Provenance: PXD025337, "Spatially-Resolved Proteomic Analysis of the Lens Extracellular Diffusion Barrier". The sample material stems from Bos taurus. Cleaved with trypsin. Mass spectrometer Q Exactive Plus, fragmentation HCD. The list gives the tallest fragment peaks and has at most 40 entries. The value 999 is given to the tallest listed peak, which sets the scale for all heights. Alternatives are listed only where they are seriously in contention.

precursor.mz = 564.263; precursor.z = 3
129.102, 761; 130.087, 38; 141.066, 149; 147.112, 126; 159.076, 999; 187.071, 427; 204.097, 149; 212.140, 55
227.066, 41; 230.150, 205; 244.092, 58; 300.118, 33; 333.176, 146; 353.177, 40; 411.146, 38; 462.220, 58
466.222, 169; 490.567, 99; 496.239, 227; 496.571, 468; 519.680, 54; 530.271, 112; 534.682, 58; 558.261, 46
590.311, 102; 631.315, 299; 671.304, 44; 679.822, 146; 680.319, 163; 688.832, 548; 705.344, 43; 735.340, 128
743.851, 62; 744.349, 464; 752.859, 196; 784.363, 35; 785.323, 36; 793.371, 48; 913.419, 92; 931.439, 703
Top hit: DAQDTTKPEDKEGEK - very strong, 99%
Calculated monoisotopic mass: 1689.7693 Da
Protein: Brain acid soluble protein 1 (BASP1, P80724)
Taxon: Bos taurus
Order taken from the database: D1-A2, P8-E9, G13-E14
Peak assignments:
129.102, 761 [y1-H2O]; 130.087, 38 [y1-NH3]; 141.066, 149 [?]; 147.112, 126 [y1]; 159.076, 999 [a2]; 187.071, 427 [b2]; 204.097, 149 [?]; 212.140, 55 [int. TK-H2O]
227.066, 41 [?]; 230.150, 205 [int. TK]; 244.092, 58 [int. QD]; 300.118, 33 [?]; 333.176, 146 [y3]; 353.177, 40 [y6++]; 411.146, 38 [?]; 462.220, 58 [y4]
466.222, 169 [y8++]; 490.567, 99 [?]; 496.239, 227 [?]; 496.571, 468 [?]; 519.680, 54 [?]; 530.271, 112 [y9++]; 534.682, 58 [?]; 558.261, 46 [p-H2O+++]
590.311, 102 [y5]; 631.315, 299 [y11++]; 671.304, 44 [b12-NH3++]; 679.822, 146 [y12-H2O++]; 680.319, 163 [y12-NH3++]; 688.832, 548 [y12++]; 705.344, 43 [y6]; 735.340, 128 [?]
743.851, 62 [y13-H2O++]; 744.349, 464 [y13-NH3++]; 752.859, 196 [y13++]; 784.363, 35 [?]; 785.323, 36 [?]; 793.371, 48 [?]; 913.419, 92 [y8-H2O]; 931.439, 703 [y8]